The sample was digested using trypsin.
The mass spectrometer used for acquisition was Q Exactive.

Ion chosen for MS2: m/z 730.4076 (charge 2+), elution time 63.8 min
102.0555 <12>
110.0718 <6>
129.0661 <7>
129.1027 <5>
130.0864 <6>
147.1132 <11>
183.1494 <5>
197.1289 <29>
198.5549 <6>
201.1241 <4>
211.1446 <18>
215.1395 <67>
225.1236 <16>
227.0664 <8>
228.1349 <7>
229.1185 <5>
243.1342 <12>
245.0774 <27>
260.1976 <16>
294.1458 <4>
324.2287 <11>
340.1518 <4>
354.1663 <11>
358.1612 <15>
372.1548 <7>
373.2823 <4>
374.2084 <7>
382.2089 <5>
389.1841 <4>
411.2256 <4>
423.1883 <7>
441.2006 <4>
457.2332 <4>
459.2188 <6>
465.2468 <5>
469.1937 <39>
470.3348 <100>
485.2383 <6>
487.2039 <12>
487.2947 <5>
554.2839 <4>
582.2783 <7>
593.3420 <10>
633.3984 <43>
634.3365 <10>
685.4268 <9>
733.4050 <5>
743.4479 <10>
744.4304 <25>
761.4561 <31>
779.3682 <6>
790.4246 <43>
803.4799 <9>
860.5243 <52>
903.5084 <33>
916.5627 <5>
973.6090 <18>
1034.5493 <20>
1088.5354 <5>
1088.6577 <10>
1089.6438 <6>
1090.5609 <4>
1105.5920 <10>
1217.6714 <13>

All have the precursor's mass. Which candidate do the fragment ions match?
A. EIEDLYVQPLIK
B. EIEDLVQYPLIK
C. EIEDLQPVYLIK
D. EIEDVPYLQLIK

Pick B, EIEDLVQYPLIK. Count of matched b and y ions: 9 for A, 11 for B, 8 for C and 7 for D.

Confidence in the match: confident
Fragment assignments:
| m/z | ion |
|---|---|
| 102.06 | a_1 |
| 129.10 | y_1-H2O |
| 130.09 | y_1-NH3 |
| 147.11 | y_1 |
| 183.15 | int PL-CO |
| 201.12 | int DL-CO |
| 211.14 | int PL |
| 215.14 | a_2 |
| 225.12 | b_2-H2O |
| 227.07 | int ED-H2O |
| 228.13 | int VQ |
| 229.12 | int DL |
| 243.13 | b_2 |
| 245.08 | int ED |
| 260.20 | y_2 |
| 324.23 | int PLI |
| 340.15 | int IED-H2O |
| 354.17 | b_3-H2O |
| 358.16 | int IED |
| 373.28 | y_3 |
| 374.21 | int YPL |
| 389.18 | int QYP |
| 457.23 | int EDLV |
| 469.19 | b_4-H2O |
| 470.33 | y_4 |
| 487.20 | b_4 |
| 487.29 | int YPLI |
| 582.28 | b_5-H2O |
| 633.40 | y_5 |
| 744.43 | y_6-NH3 |
| 761.46 | y_6 |
| 860.52 | y_7 |
| 973.61 | y_8 |
| 1217.67 | y_10 |
Likely also present: LGANAMLGVSMAVAR, 2+, precursor 730.89. Ions: y_6 634.34, y_7 733.41, y_8 790.42, y_9 903.51, y_10 1034.55, y_11 1105.59